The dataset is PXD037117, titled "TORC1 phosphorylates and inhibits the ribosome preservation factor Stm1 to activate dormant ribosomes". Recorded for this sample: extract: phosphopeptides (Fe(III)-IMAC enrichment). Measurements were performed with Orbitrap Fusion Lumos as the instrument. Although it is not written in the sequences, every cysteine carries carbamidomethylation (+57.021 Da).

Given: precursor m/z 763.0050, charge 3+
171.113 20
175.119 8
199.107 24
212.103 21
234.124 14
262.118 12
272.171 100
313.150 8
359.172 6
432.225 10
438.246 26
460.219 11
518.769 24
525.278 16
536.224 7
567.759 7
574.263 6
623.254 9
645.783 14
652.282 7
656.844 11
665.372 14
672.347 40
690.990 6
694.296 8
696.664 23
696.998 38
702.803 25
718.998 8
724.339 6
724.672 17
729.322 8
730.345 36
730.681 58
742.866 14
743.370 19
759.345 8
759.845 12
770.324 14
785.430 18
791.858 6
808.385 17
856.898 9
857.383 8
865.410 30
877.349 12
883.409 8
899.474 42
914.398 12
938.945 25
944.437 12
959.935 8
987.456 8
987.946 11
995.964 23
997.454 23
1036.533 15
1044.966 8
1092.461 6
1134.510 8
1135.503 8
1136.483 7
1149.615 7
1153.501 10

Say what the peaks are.
175.12 = y1 +R, 272.17 = y2 +P, 536.22 = y4 +PS(+79.97), 623.25 = y5 +S, 770.32 = y6 +F, 883.41 = y7 +L, 997.45 = y8 +N, 1134.51 = y9 +H, 567.76 = y9++, 791.86 = y13++, 857.38 = y14++ +M, 914.40 = y15++ +N, 729.32 = y18+++ +PNF, 199.11 = b2 +TP, 313.15 = b3 +N, 460.22 = b4 +F, 574.26 = b5 +N, 877.35 = b8 +MGD, 1153.50 = b10 +YL, 645.78 = b11++ +H, 702.80 = b12++ +N, 759.35 = b13++ +L, 438.25 = y4-H3PO4, 525.28 = y5-H3PO4, 672.35 = y6-H3PO4, 785.43 = y7-H3PO4, 899.47 = y8-H3PO4, 1036.53 = y9-H3PO4, 518.77 = y9-H3PO4++, 1149.62 = y10-H3PO4, 656.84 = y11-H3PO4++, 742.87 = y13-H3PO4++, 808.39 = y14-H3PO4++, 938.95 = y16-H3PO4++, 995.96 = y17-H3PO4++, 1136.48 = b10-NH3, 694.30 = b12-NH3++, 171.11 = a2, 432.23 = a4, 730.35 = precursor-H3PO4+++, 212.10 = int PN, 234.12 = int NF-CO, 262.12 = int NF, 359.17 = int PNF, 730.68 = precursor-H3PO4+++ isotope, 743.37 = y13-H3PO4++ isotope, 759.85 = b13++ isotope, 1135.50 = y9 isotope

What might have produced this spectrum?
TPNFNMGDYLHNLFSPS(+79.97)PR [confident, 98%]